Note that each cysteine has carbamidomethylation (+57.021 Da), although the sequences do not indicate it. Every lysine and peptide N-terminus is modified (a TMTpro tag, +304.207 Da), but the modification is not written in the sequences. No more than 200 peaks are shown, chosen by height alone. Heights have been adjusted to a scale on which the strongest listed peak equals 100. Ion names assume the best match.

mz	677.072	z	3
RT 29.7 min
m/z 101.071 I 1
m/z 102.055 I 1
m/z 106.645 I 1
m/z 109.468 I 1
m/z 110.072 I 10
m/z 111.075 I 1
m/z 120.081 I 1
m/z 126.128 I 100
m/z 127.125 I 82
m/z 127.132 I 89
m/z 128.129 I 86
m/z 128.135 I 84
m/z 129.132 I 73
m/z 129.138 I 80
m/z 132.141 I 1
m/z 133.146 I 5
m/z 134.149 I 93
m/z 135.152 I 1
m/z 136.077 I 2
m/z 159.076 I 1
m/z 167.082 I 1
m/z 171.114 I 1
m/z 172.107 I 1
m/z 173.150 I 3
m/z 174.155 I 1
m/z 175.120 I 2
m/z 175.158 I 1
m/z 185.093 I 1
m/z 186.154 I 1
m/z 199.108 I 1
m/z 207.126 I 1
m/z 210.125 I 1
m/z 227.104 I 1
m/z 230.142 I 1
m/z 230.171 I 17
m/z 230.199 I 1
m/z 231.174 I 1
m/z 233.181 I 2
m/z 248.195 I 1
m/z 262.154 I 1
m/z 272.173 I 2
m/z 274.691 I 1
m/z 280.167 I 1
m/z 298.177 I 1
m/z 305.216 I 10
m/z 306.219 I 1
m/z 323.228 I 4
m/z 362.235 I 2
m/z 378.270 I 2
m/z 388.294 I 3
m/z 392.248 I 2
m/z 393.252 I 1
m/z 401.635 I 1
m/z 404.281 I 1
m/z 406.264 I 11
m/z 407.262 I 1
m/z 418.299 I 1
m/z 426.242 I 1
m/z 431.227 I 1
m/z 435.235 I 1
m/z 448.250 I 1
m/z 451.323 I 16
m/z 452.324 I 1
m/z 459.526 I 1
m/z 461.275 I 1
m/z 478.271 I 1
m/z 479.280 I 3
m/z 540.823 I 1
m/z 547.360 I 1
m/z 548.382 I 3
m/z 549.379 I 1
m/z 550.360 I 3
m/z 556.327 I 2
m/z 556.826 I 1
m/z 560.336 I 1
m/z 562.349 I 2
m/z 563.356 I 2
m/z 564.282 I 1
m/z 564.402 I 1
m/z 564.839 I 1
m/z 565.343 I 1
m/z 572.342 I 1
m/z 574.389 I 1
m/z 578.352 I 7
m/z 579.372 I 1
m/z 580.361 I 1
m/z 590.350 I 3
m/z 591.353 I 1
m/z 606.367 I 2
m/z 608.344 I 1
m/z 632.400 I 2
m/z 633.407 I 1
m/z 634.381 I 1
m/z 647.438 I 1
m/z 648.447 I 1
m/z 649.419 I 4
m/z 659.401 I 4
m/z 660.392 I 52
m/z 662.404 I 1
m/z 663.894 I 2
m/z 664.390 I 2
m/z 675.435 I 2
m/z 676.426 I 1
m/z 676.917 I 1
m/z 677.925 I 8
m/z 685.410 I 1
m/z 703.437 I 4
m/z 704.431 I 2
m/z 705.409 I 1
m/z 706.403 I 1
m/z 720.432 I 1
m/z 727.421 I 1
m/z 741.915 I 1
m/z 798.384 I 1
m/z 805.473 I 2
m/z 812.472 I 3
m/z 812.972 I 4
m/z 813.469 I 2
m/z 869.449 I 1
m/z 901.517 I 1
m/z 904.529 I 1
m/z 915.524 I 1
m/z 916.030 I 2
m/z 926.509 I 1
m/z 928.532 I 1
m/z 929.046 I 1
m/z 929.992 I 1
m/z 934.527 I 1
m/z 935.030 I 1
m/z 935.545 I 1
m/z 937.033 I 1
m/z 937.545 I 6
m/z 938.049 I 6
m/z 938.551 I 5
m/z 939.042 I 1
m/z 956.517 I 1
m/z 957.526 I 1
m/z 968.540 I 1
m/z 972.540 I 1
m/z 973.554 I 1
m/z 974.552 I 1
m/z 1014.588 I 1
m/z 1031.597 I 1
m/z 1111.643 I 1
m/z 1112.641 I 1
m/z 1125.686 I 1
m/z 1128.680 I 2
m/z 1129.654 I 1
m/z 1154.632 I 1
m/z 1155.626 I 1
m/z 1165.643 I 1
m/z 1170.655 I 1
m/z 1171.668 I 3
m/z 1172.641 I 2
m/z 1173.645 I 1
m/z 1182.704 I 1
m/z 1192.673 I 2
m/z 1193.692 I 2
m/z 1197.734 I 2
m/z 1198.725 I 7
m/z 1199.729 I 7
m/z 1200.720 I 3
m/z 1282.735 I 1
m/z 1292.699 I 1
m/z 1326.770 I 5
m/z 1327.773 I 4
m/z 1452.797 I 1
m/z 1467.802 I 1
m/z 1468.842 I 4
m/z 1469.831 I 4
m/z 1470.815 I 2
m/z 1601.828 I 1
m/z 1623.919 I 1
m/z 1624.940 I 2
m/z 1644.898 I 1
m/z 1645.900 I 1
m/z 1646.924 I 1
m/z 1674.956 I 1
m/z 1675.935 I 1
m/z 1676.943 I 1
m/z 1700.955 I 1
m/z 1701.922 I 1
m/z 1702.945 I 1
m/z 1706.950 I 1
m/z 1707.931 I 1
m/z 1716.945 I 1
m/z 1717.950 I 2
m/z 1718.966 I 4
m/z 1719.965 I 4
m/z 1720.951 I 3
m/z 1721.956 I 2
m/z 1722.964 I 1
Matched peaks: 102.055 is Imm-E | 126.128 is reporter | 127.125 is reporter | 127.132 is reporter | 128.129 is reporter | 128.135 is reporter | 129.132 is reporter | 129.138 is reporter | 132.141 is reporter | 133.146 is reporter | 134.149 is reporter | 135.152 is reporter | 167.082 is internal-PS-H2O | 171.114 is internal-PT-CO | 185.093 is internal-PS | 199.108 is internal-PT | 227.104 is internal-EP | 274.691 is y2^2 | 280.167 is internal-PSL-H2O | 298.177 is internal-PSL | 305.216 is cleaved tag | 306.219 is cleaved tag+i | 378.270 is a1 | 406.264 is b1 | 451.323 is y1 | 452.324 is y1+i | 548.382 is y2 | 556.327 is y7-NH3^2 | 556.826 is y7-NH3^2+i | 562.349 is a3 | 564.839 is y7^2 | 565.343 is y7^2+i | 572.342 is b3-H2O | 590.350 is b3 | 591.353 is b3+i | 606.367 is y8-H2O^2 | 659.401 is y3-H2O | 660.392 is y3-NH3 | 663.894 is y9^2 | 664.390 is y9^2+i | 675.435 is a4 | 685.410 is b4-H2O | 703.437 is b4 | 720.432 is y10^2 | 812.472 is y12^2 | 812.972 is y12^2+i | 813.469 is y12^2+2i | 901.517 is b6 | 1014.588 is y6-NH3 | 1031.597 is y6 | 1111.643 is y7-NH3 | 1112.641 is y7-NH3+i | 1128.680 is y7 | 1326.770 is y9 | 1327.773 is y9+i | 1623.919 is y12
Candidate sequences:
1) TPSLPTPPTREPK 99%
Mods: only the fixed ones; Molecular formula: C79[13C]14H155N19[15N]4O26; Share of listed intensity explained: 78%; Bonds covered: 7 of 12; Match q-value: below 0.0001; Protein match: Microtubule-associated protein tau (Mapt, P10637); Location: 504-516; Species: Mus musculus; Residues the ladder does not order: P2-S3, P5-T6, P8-E11

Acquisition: The origin of the sample is Mus musculus. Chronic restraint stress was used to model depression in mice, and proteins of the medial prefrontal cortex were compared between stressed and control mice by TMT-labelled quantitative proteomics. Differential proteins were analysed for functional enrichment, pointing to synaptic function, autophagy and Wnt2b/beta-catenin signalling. The sample: material: medial prefrontal cortex. The proteins were cleaved with trypsin. Spectra were acquired on Orbitrap Fusion Lumos.